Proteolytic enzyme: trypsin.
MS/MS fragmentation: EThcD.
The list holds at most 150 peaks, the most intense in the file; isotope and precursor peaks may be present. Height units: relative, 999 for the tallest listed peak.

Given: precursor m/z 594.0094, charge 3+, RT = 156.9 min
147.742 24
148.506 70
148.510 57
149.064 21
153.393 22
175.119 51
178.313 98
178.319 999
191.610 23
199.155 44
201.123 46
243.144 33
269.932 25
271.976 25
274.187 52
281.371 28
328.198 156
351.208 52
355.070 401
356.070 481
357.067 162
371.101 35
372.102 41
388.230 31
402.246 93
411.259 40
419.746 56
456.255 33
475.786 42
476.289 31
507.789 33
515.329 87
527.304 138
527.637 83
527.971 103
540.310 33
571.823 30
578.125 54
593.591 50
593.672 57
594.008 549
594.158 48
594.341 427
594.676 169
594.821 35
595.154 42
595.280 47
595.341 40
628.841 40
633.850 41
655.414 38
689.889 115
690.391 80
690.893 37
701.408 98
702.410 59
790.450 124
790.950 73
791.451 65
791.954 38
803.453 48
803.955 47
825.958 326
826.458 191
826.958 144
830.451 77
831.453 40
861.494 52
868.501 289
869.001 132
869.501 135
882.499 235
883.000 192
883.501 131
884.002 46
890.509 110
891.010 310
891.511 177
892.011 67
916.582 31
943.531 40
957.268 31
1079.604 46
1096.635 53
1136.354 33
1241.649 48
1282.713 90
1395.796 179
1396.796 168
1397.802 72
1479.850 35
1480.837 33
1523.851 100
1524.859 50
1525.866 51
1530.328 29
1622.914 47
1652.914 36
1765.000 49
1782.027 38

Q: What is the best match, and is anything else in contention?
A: {"LSPLLNGAALEWLQVR": 0.99}

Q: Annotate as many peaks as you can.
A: y1 (175.119), b2 (201.123), y2 (274.187), y5++ (351.208), y3 (402.246), b4 (411.259), y8++ (507.789), y4 (515.329), y14+++ (527.304), y14+++ iso1 (527.637), y14+++ iso2 (527.971), y10++ (571.823), precursor+++ (594.008), precursor+++ iso1 (594.341), precursor+++ iso2 (594.676), y11++ (628.841), c6 (655.414), y5 (701.408), y5 iso1 (702.410), y14++ (790.450), y14++ iso1 (790.950), y14++ iso2 (791.451), y14++ iso3 (791.954), z15++ (825.958), z15++ iso1 (826.458), z15++ iso2 (826.958), y6 (830.451), y6 iso1 (831.453), precursor++ (890.509), y7 (943.531), b11 (1079.604), c11 (1096.635), c12 (1282.713), c13 (1395.796), c13 iso1 (1396.796), c13 iso2 (1397.802), c14 (1523.851), c14 iso1 (1524.859), c14 iso2 (1525.866), c15 (1622.914)